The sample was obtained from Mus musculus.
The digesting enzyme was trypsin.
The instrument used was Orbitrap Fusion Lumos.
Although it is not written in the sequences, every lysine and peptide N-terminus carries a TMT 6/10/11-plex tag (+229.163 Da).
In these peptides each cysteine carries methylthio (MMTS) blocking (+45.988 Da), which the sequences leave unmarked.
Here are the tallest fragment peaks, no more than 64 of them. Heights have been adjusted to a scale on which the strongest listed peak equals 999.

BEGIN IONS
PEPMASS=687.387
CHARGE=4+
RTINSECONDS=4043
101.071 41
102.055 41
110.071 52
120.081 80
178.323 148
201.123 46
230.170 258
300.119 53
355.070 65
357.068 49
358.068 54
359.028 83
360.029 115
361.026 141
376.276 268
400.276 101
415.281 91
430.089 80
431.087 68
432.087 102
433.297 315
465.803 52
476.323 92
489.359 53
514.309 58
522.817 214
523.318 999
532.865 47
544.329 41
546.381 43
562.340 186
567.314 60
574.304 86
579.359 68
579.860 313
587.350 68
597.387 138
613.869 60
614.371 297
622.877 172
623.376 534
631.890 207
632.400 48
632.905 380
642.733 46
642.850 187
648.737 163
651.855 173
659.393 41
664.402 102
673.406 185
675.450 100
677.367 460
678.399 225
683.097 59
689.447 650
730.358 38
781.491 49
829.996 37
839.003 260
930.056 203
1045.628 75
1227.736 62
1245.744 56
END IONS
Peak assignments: 102.055 [immonium E], 230.170 [cleaved tag], 300.119 [int. PSD], 376.276 [y1], 400.276 [b2], 433.297 [y2], 476.323 [b5++], 532.865 [b6++], 544.329 [y3-H2O], 562.340 [y3], 597.387 [b7++], 632.905 [b8++], 677.367 [y4], 689.447 [b9++], 781.491 [b11++], 829.996 [b12-H2O++], 839.003 [b12++], 930.056 [b14-H3PO4++]
Proposed sequence: GIPPKIEALPSDIS[Phospho]IDEGK (confidence 0.95)
PTMs: phosphorylation on S14; Elemental formula: C112[13C]12H208N24[15N]3O39P; Calculated mass: 2745.5174 Da; Share of listed intensity explained: 37%; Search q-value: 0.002; Protein: Titin (Ttn, A2ASS6); Residues: 35115-35133; Observed mass: 2745.519 Da